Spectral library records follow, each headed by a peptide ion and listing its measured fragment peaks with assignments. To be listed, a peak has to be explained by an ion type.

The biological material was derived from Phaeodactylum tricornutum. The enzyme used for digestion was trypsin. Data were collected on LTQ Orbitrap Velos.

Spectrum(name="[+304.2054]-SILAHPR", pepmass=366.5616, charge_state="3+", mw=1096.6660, mass_to_charge=[110.071, 112.086, 158.091, 175.118, 205.118, 209.103, 235.117, 240.636, 255.144, 272.171, 297.177, 322.186, 364.245, 392.239, 409.229, 463.238, 477.327, 480.266, 487.315, 505.324, 593.349, 618.406, 689.436, 706.423], int=[54, 4, 6, 45, 24, 18, 4, 11, 35, 75, 5, 15, 6, 100, 37, 4, 18, 99, 19, 48, 58, 14, 6, 3], annotation=["immonium H", "immonium R-NH3", "y1-NH3", "y1", "y3++", "internal AH", "internal HP", "y4++", "y2-NH3", "y2", "y5++", "internal LAH", "a1", "b1", "y3", "y4-NH3", "a2", "y4", "b2-H2O", "b2", "y5", "b3", "b4", "y6"])
Probability: 99%

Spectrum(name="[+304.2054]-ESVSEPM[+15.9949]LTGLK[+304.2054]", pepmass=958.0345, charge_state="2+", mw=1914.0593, mass_to_charge=[434.249, 451.311, 503.266, 521.283, 592.352, 620.349, 621.422, 707.384, 818.401, 836.424, 1016.515], int=[100, 46, 26, 81, 26, 34, 27, 27, 19, 90, 20], annotation=["b1", "y1", "b2-H2O", "b2", "a3", "b3", "y3", "b4", "b5-H2O", "b5", "b7-CH4SO"])
Probability: 99%

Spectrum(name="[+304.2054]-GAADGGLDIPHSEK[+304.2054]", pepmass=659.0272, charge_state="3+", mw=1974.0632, mass_to_charge=[110.071, 207.123, 235.118, 305.208, 343.158, 362.231, 393.720, 402.726, 405.273, 433.264, 442.248, 451.253, 504.306, 507.794, 619.329, 649.382, 667.387, 676.348, 733.370, 804.446, 846.456, 901.498, 961.482, 1074.568], int=[10, 10, 30, 10, 5, 8, 6, 33, 5, 8, 15, 43, 9, 5, 21, 4, 42, 7, 23, 19, 8, 46, 100, 26], annotation=["immonium H", "internal PH-CO", "internal PH", "intact tag", "internal DGGL", "b1", "y4-H2O++", "y4++", "a2", "b2", "y5-H2O++", "y5++", "b3", "y6++", "b4", "y3-H2O", "y3", "b5", "b6", "y4", "b7", "y5", "b8", "b9"])
Probability: 99%

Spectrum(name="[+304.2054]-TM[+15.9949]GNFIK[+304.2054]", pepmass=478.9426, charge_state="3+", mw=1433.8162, mass_to_charge=[282.702, 305.208, 406.256, 451.313, 553.290, 564.396, 610.313, 660.357, 711.459, 724.355, 807.427, 843.425, 871.420], int=[3, 12, 15, 100, 15, 25, 12, 11, 6, 33, 6, 7, 16], annotation=["y2++", "intact tag", "b1", "y1", "b2", "y2", "b3", "b4-CH4SO", "y3", "b4", "b5-CH4SO", "a5", "b5"])
Probability: 99%

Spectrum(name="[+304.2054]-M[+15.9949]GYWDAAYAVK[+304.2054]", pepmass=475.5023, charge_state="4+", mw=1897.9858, mass_to_charge=[136.075, 159.091, 207.113, 235.107, 275.693, 305.208, 451.315, 452.243, 509.266, 550.384, 621.417, 672.326, 784.480, 973.434, 1044.454, 1115.508], int=[100, 16, 6, 6, 4, 10, 84, 17, 13, 27, 14, 20, 7, 18, 8, 26], annotation=["immonium Y", "immonium W", "internal AY-CO", "internal AY", "y2++", "intact tag", "y1", "b1", "b2", "y2", "y3", "b3", "y4", "b5", "b6", "b7"])
Probability: 99%